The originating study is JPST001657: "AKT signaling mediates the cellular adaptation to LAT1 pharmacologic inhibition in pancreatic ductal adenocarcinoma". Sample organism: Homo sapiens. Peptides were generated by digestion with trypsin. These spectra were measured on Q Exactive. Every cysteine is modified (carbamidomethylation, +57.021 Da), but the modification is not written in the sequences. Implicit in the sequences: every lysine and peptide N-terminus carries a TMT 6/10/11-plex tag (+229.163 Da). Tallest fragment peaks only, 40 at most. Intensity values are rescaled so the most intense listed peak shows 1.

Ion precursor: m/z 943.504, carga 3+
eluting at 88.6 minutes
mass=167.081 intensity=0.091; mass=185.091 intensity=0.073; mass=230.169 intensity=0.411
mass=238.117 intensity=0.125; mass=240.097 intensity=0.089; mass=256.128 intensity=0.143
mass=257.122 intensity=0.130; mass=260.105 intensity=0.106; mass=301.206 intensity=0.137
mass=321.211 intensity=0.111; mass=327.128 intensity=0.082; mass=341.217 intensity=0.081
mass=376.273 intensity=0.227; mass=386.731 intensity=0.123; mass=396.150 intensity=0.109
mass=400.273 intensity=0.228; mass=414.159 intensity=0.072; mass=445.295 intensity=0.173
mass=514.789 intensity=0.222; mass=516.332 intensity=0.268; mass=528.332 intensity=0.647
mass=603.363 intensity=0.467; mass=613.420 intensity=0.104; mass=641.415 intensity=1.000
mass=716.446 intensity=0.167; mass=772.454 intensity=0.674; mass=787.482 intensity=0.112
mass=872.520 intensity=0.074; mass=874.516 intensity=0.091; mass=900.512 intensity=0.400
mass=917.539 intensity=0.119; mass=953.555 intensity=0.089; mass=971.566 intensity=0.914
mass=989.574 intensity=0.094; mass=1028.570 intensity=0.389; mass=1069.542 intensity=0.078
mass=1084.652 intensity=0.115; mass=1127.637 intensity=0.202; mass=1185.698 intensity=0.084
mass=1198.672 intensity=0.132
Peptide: AVQLMQQVASNGATLP(+15.99)SALSAS(+79.97)K at M+2, 0.99
Formula: C112[13C]8H207N30[15N]2O41PS; Monoisotopic mass: 2825.4764 Da; From protein: BAR/IMD domain-containing adapter protein 2 (BAIAP2, Q9UQB8); Species: Homo sapiens
Marked peaks: 376.27 y1; 301.21 b1; 400.27 b2; 528.33 b3; 641.42 b4; 772.45 b5; 900.51 b6; 1028.57 b7; 1127.64 b8; 1198.67 b9; 445.30 y2-H3PO4; 516.33 y3-H3PO4; 603.36 y4-H3PO4; 716.45 y5-H3PO4; 787.48 y6-H3PO4; 874.52 y7-H3PO4; 613.42 a4; 872.52 a6; 257.12 internal QQ; 260.11 internal MQ; 341.22 internal VQL; 230.17 intact tag